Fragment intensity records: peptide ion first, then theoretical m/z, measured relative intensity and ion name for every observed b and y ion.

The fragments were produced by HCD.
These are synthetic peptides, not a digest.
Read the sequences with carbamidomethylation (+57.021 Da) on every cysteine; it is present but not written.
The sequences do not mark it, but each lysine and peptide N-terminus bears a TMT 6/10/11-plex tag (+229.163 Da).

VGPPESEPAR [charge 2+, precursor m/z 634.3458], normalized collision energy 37
[
1093.5728 0.160 = b9
1022.5356 0.030 = b8
939.4531 1.000 = y9
925.4828 0.640 = b7
882.4316 0.360 = y8
796.4402 0.200 = b6
785.3788 0.160 = y7
709.4082 0.310 = b5
688.3260 0.030 = y6
559.2834 0.410 = y5
483.3128 0.090 = b3
472.2514 0.040 = y4
441.7194 0.060 = y8++
393.1931 0.030 = y7++
386.2601 0.490 = b2
343.2088 0.940 = y3
329.2386 0.730 = b1
246.1561 0.020 = y2
175.1190 0.530 = y1
]

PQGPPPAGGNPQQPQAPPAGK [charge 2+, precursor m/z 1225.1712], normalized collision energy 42
[
1455.7542 0.020 = b13
1327.6956 0.030 = b12
1102.5842 0.210 = b10
994.5883 0.090 = y8
988.5413 0.060 = b9
931.5199 0.060 = b8
897.5355 0.010 = y7
874.4984 0.080 = b7
769.4769 0.130 = y6
706.4086 0.040 = b5
698.4398 1.000 = y5
609.3558 0.180 = b4
601.3871 0.340 = y4
512.3030 0.500 = b3
504.3343 0.080 = y3
455.2816 0.360 = b2
433.2972 0.220 = y2
376.2757 0.120 = y1
327.2230 0.010 = b1
]

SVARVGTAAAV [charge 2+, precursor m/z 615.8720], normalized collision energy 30
[
1113.6577 0.010 = b10
1042.6206 0.040 = b9
971.5836 0.020 = b8
914.5418 0.050 = y10
815.4734 0.050 = y9
744.4363 0.010 = y8
643.4089 0.030 = b4
588.3351 0.010 = y7
557.3325 1.000 = b10++
521.8140 0.560 = b9++
487.3078 0.030 = b3
486.2954 0.150 = b8++
450.7769 0.060 = b7++
416.2707 0.070 = b2
400.2530 0.030 = b6++
371.7423 0.040 = b5++
331.1976 0.010 = y4
317.2022 0.130 = b1
260.1605 0.040 = y3
189.1234 0.190 = y2
118.0863 0.060 = y1
]

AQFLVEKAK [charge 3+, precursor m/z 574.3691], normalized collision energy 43
[
1145.7659 0.090 = y6
1032.6818 0.150 = y5
933.6133 0.190 = y4
917.5294 0.290 = b6
804.5707 0.140 = y3
788.4868 0.340 = b5
710.9500 0.160 = y8++
689.4184 0.690 = b4
673.4158 0.070 = b8++
646.9208 0.220 = y7++
637.8973 0.190 = b7++
576.3343 0.780 = b3
573.3865 0.170 = y6++
516.8445 0.220 = y5++
467.3103 0.200 = y4++
447.3128 0.600 = y2
429.2659 1.000 = b2
402.7890 0.260 = y3++
376.2757 0.850 = y1
301.2073 0.780 = b1
]

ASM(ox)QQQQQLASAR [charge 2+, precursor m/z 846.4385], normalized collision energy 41
[
1175.5676 0.041 = b8
1157.6022 0.347 = y10
1047.5090 0.061 = b7
1029.5436 0.306 = y9
919.4505 0.082 = b6
901.4850 0.265 = y8
791.3919 0.184 = b5
773.4265 0.265 = y7
663.3333 0.163 = b4
645.3679 0.224 = y6
535.2748 0.163 = b3
517.3093 0.265 = y5
404.2252 0.367 = y4
388.2393 0.816 = b2
333.1881 0.265 = y3
301.2073 0.959 = b1
246.1561 0.245 = y2
175.1190 1.000 = y1
]